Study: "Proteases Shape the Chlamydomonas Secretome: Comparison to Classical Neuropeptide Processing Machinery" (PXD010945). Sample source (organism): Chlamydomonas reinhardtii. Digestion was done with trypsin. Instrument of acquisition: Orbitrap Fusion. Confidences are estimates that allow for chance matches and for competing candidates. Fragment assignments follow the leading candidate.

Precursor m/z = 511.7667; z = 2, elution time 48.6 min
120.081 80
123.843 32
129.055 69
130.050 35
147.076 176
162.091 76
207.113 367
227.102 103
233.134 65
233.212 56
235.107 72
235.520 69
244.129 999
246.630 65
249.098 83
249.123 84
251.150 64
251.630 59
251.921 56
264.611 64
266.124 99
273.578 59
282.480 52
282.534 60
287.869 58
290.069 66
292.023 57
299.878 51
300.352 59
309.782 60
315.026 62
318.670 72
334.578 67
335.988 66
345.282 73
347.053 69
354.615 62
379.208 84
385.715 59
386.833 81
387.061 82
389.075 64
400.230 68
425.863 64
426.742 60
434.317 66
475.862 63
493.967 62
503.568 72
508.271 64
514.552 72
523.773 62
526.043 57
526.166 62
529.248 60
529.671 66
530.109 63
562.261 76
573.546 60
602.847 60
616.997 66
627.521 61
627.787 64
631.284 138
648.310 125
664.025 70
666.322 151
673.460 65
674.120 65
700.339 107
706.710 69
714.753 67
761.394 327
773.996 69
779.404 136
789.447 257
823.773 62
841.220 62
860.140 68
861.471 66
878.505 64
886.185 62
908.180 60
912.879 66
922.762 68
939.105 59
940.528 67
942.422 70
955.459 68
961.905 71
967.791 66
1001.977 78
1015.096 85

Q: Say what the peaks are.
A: 147.076 y1 +Q; 244.129 y2 +P; 266.124 b2 +QH; 379.208 b3 +I; 666.322 b6 +EAS; 779.404 b7 +L; 130.050 y1-NH3; 227.102 y2-NH3; 249.098 b2-NH3; 562.261 b5-NH3; 648.310 b6-H2O; 761.394 b7-H2O

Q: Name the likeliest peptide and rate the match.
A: QHIEASLPQ
Conf.: firm

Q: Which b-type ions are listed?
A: b2, b3, b6 and b7.